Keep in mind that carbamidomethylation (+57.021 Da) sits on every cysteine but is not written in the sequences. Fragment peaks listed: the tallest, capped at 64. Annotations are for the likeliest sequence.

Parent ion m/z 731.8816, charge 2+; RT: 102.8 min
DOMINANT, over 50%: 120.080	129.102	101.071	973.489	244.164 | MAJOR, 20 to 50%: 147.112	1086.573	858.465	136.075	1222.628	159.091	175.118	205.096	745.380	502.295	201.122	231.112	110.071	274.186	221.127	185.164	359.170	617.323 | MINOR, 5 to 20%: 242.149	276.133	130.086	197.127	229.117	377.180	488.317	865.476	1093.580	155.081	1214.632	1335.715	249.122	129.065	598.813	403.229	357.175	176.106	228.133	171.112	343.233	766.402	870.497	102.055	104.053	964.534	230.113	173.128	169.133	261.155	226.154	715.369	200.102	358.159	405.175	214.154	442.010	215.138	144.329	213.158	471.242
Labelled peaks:
m/z 101.071: Q immonium
m/z 102.055: E immonium
m/z 120.080: F immonium
m/z 175.118: y1+
m/z 221.127: a2+
m/z 231.112: b2-H2O+
m/z 249.122: b2+
m/z 274.186: y2+
m/z 357.175: int QLD
m/z 359.170: b3-H2O+
m/z 377.180: b3+
m/z 403.229: y3+
m/z 502.295: y4+
m/z 598.813: y10-H2O++
m/z 617.323: y5+
m/z 745.380: y6+
m/z 858.465: y7+
m/z 973.489: y8+
m/z 1086.573: y9+
m/z 1214.632: y10+
Match: FTQLDLQDVEVR
Certainty: very strong
Other possibilities: none close
PTMs: none
Calculated monoisotopic mass: 1461.7464 Da
Precursor error: +1.6 ppm
Cleavages seen: 10 of 11
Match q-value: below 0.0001
Protein match: Structural maintenance of chromosomes protein (SMC4, A0A671UXY6)
Measured neutral mass: 1461.749 Da

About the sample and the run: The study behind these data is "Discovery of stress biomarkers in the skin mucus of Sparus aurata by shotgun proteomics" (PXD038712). organism=Sparus aurata. Recorded for this sample: material: skin mucus; treatment: hypoxia. Enzyme: trypsin. The mass spectrometer was Q Exactive.